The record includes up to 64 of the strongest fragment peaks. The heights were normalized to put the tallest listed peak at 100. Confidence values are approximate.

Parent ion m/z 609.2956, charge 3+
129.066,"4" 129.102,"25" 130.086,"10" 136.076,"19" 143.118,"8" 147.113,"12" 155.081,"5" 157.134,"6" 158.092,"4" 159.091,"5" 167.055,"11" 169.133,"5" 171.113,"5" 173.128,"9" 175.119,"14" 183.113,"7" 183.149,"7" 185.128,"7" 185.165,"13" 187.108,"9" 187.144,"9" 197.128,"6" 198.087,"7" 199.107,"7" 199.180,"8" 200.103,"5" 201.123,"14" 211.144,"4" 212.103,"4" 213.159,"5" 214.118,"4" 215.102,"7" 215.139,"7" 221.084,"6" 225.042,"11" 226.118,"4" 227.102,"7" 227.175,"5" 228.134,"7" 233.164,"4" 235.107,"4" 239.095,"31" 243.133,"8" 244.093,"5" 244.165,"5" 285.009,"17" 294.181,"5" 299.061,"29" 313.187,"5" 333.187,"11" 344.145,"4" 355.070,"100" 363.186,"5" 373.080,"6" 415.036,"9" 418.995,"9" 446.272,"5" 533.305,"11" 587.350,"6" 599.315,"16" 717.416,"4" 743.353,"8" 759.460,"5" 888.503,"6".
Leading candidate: AGVNPETDFATWDKFK, fairly confident, 90%
Chemical formula: C84H120N20O26; Monoisotopic mass: 1824.8683 Da; Error: -1.8 ppm; Matched intensity: 11%; Bonds covered: 4 of 15; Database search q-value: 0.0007; Protein match: Extracellular solute-binding protein family 1 (Cthe_1020, A3DE73); Position in protein: 177-192; Organism: Acetivibrio thermocellus; Measured neutral mass: 1824.865 Da
Assignments: 129.066 b2 | 129.102 y1-18 | 130.086 y1-17 | 147.113 y1 | 159.091 W immonium | 228.134 b3 | 294.181 y2

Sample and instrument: Sample details: organism: SEM1b microbial consortium (Ruminiclostridium thermocellum, Coprothermobacter proteolyticus, Methanothermobacter thermautotrophicus and others); material: cells from culture; medium: spruce cellulose medium; time: 13 h. The sample was digested using trypsin. Which instrument and fragmentation? Q Exactive and HCD.